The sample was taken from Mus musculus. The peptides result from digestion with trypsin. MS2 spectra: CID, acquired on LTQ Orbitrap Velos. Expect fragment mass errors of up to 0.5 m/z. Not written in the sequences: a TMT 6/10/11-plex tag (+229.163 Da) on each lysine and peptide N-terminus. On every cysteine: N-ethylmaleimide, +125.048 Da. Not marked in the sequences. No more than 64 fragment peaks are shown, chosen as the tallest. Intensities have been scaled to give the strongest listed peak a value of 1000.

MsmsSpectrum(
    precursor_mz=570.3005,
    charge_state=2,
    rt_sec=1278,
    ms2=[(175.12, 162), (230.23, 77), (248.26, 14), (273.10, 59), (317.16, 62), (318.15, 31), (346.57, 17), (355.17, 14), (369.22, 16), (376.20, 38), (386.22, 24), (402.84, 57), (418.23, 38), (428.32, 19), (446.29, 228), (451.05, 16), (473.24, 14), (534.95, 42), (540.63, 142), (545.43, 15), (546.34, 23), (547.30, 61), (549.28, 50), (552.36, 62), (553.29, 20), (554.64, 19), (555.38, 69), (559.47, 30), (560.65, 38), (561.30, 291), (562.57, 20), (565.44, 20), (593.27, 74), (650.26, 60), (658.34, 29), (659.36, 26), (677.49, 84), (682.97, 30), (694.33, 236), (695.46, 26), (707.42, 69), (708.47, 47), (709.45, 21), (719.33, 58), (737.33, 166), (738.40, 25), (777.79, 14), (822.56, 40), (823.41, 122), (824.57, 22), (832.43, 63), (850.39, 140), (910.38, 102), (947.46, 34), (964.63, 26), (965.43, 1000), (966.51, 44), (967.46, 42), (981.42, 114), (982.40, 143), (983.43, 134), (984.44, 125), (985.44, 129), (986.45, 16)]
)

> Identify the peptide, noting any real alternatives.
SEFGSLDR
Probability: 0.99

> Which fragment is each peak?
965.43  b7+
561.30  precursor-H2O++
694.33  y6+
446.29  b2+
737.33  b5+
175.12  y1+
850.39  b6+
823.41  y7+
593.27  b3+
832.43  b6-H2O+
317.16  b1+
547.30  y5+
650.26  b4+
273.10  y2-NH3+
719.33  b5-H2O+
966.51  b7+ 13C
418.23  a2+
947.46  b7-H2O+
695.46  y6+ 13C
738.40  b5+ 13C
386.22  y3-NH3+
824.57  y7+ 13C

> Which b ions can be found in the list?
b1, b2, b3, b4, b5, b6 and b7.

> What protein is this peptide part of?
Transport and Golgi organization protein 1 homolog (Mia3, Q8BI84), residues 1729 to 1736.